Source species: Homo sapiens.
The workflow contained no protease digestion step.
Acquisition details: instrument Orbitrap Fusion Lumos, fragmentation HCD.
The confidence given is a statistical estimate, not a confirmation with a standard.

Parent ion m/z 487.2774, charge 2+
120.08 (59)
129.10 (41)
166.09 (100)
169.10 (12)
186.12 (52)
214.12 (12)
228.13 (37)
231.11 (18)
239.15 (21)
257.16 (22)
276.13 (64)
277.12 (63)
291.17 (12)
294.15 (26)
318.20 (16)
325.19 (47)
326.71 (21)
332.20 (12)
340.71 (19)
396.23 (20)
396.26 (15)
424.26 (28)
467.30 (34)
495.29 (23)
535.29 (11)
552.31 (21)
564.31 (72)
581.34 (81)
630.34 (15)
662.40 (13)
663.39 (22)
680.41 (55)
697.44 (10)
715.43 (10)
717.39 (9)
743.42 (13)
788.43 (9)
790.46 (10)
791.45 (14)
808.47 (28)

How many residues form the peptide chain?
The peptide has 9 residues.

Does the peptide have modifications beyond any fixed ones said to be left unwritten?
None to report.

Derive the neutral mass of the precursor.
Result 972.540 Da; calc: (m/z − 1.00728) × 2.

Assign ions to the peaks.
[(166.09, "y1"), (294.15, "y2"), (717.39, "y6"), (788.43, "y7"), (186.12, "b2"), (257.16, "b3"), (467.30, "b5"), (581.34, "b6"), (291.17, "b6^2+"), (680.41, "b7"), (340.71, "b7^2+"), (808.47, "b8"), (276.13, "y2-H2O"), (277.12, "y2-NH3"), (169.10, "b2-NH3"), (239.15, "b3-H2O"), (564.31, "b6-NH3"), (662.40, "b7-H2O"), (663.39, "b7-NH3"), (332.20, "b7-NH3^2+"), (790.46, "b8-H2O"), (791.45, "b8-NH3"), (396.23, "b8-NH3^2+"), (214.12, "int. NV"), (228.13, "int. LN"), (325.19, "int. PLN"), (424.26, "int. PLNV"), (552.31, "int. PLNVQ"), (120.08, "immonium F")]

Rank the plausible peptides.
GKAPLNVQF
Probability: 0.99